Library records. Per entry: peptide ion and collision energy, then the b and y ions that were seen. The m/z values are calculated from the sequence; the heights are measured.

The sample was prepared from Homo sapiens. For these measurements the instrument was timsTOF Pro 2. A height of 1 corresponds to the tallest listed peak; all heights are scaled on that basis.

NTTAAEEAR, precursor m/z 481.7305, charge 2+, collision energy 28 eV
216.098 Th, 0.16 = b2
246.156 Th, 0.16 = y2
317.146 Th, 0.07 = b3
375.199 Th, 0.13 = y3
388.183 Th, 0.10 = b4
459.220 Th, 0.06 = b5
504.241 Th, 0.56 = y4
575.278 Th, 1.00 = y5
646.315 Th, 0.72 = y6
717.305 Th, 0.03 = b7
747.363 Th, 0.65 = y7
848.411 Th, 0.23 = y8

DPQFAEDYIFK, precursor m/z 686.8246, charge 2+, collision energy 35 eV
294.181 Th, 1.00 = y2
341.146 Th, 0.67 = b3
407.265 Th, 0.36 = y3
488.214 Th, 0.55 = b4
559.251 Th, 0.64 = b5
570.329 Th, 0.82 = y4
685.356 Th, 0.83 = y5
688.294 Th, 0.39 = b6
803.321 Th, 0.33 = b7
814.398 Th, 0.47 = y6
885.435 Th, 0.74 = y7
966.384 Th, 0.64 = b8
1032.504 Th, 0.71 = y8
1160.562 Th, 0.20 = y9

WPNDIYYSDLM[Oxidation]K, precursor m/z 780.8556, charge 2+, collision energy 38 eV
284.139 Th, 0.35 = b2
294.148 Th, 0.56 = y2
407.232 Th, 0.53 = y3
513.209 Th, 0.26 = b4
522.259 Th, 0.25 = y4
609.291 Th, 0.54 = y5
626.293 Th, 0.11 = b5
772.355 Th, 1.00 = y6
789.357 Th, 0.40 = b6
935.418 Th, 0.34 = y7
1048.502 Th, 0.64 = y8
1163.529 Th, 0.24 = y9
1374.625 Th, 0.27 = y11